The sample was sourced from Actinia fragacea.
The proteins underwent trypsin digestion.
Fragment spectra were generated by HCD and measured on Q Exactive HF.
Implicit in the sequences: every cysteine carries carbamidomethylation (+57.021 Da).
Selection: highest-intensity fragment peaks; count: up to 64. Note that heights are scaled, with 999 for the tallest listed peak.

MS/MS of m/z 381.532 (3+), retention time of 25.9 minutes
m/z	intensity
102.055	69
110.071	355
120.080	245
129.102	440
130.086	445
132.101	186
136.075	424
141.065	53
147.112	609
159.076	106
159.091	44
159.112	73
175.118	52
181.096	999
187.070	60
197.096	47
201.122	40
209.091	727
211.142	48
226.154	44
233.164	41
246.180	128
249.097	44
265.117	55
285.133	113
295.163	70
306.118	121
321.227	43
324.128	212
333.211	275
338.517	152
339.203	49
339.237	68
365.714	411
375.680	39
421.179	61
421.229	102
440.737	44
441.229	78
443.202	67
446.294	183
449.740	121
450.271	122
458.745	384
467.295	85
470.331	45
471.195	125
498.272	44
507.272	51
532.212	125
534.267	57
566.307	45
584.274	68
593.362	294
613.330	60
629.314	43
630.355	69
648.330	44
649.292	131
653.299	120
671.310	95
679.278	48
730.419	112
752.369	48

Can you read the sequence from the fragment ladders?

The precursor is at m/z 381.532, its charge is 3+, and its neutral mass is 1141.574 Da.

y ladder from the C-terminus, baseline water + proton = 19.018:
y1 147.112: +128.094 = K
y2 246.180: +99.068 = V
y3 333.211: +87.031 = S
y4 446.294: +113.083 = L/I
y5 593.362: +147.068 = F
y6 730.419: +137.057 = H
From the last y ion up to MH+: 412.16 = a gap (residues unknown)

Putting the steps together: [412.16]HFLSVK. This is not a full sequence. Mass does not tell L from I, so L stands for either.

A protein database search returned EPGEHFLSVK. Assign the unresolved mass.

412.16: EPGE, 412.159 by calculation
The peptide's calculated mass is 1141.577 Da.

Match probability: 0.99
Fragment ions: 102.06 a1+; 110.07 Imm-H; 120.08 Imm-F; 129.10 y1-H2O+; 130.09 y1-NH3+; 147.11 y1+; 159.08 int GE-CO; 187.07 int GE; 201.12 int LS; 209.09 b2-H2O+; 246.18 y2+; 285.13 int HF; 306.12 int GEH-H2O; 324.13 int GEH; 333.21 y3+; 338.52 y9+++; 365.71 y6++; 421.18 int PGEH; 421.23 y7-H2O++; 446.29 y4+; 449.74 y8-H2O++; 458.75 y8++; 471.20 int GEHF; 507.27 y9++; 532.21 b5-H2O+; 593.36 y5+; 679.28 b6-H2O+; 730.42 y6+